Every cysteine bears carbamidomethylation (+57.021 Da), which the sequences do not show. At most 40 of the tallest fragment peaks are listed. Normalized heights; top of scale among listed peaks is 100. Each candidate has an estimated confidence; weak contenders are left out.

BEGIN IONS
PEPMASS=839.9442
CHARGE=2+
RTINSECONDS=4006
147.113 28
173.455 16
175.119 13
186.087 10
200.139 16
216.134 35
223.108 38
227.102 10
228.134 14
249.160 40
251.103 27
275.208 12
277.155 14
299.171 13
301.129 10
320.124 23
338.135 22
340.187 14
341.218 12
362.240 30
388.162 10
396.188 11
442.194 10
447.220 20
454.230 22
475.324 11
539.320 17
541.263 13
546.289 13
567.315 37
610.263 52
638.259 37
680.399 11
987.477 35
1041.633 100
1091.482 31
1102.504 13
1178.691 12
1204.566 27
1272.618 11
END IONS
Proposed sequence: SYSYHPEINLISKK
Probability correct: 99%
Calculated monoisotopic mass: 1677.8726 Da | Source protein: Glycerophosphodiester phosphodiesterase family protein (glpQ2, D5RDJ7) | Position in protein: 183-196 | Organism: Fusobacterium nucleatum
Peaks accounted for: 1041.633: y_9 | 610.263: a_5 | 223.108: a_2 | 638.259: b_5 | 567.315: int(PEINL) | 216.134: int(SK) | 1091.482: b_9 | 362.240: y_3 | 147.113: y_1 | 251.103: b_2 | 1204.566: b_10 | 320.124: b_3-18 | 454.230: int(PEIN) | 338.135: b_3 | 200.139: int(IN-28) | 340.187: int(PEI) | 228.134: int(IN) | 275.208: y_2 | 1178.691: y_10 | 341.218: int(INL) | 680.399: int(PEINLI) | 475.324: y_4 | 227.102: int(PE) | 301.129: int(YH) | 388.162: int(SYH)

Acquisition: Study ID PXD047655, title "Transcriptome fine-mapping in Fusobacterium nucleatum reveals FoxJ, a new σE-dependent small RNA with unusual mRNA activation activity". The sample analysed here came from Fusobacterium nucleatum subsp. nucleatum ATCC 23726. Sample conditions: strain: ATCC 23726; material: cells; genome: NZ_CP028109.1. The digesting enzyme was trypsin. These are HCD spectra acquired on Orbitrap Fusion.